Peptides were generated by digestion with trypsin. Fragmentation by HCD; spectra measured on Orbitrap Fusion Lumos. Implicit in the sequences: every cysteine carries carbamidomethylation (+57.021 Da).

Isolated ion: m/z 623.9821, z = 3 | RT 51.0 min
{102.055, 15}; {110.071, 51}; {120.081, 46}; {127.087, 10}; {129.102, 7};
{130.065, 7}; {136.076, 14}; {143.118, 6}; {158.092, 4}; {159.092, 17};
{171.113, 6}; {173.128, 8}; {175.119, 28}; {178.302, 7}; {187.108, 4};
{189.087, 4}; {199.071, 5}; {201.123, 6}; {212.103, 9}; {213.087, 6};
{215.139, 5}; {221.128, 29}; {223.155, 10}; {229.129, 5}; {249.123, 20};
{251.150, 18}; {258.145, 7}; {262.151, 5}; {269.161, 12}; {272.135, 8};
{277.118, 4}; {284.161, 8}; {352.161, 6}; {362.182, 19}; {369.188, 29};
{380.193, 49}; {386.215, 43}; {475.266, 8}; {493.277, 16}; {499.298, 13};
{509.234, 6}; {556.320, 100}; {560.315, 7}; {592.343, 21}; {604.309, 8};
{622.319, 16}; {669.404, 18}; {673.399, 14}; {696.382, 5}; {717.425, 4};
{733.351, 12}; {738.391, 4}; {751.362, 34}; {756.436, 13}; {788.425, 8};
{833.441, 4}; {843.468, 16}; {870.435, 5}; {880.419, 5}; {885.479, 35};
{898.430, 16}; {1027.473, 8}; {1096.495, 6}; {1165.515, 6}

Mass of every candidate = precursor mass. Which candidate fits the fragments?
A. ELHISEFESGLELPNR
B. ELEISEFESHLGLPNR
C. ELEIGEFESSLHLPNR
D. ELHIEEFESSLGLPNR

The peptide is ELHIEEFESSLGLPNR (D). b and y ion matches: 6 for A, 5 for B, 3 for C and 13 for D.

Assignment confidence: firm, 99%
Ions assigned:
a(1)	102.06
immonium H	110.07
immonium F	120.08
int. LG-CO	143.12
y(1)-NH3	158.09
int. LG	171.11
int. SL-CO	173.13
y(1)	175.12
int. SL	201.12
int. PN	212.10
a(2)	215.14
int. LH-CO	223.16
int. EF-CO	249.12
int. LH	251.15
int. SLG	258.15
y(2)-NH3	272.14
int. EF	277.12
b(3)-H2O	362.18
y(3)-NH3	369.19
b(3)	380.19
y(3)	386.22
b(4)-H2O	475.27
b(4)	493.28
y(4)	499.30
int. HIEE	509.23
y(5)	556.32
b(5)-H2O	604.31
b(5)	622.32
y(6)	669.40
b(6)-H2O	733.35
b(6)	751.36
y(7)	756.44
y(8)	843.47
a(7)	870.44
b(7)-H2O	880.42
b(7)	898.43
b(8)	1027.47
b(9)-H2O	1096.50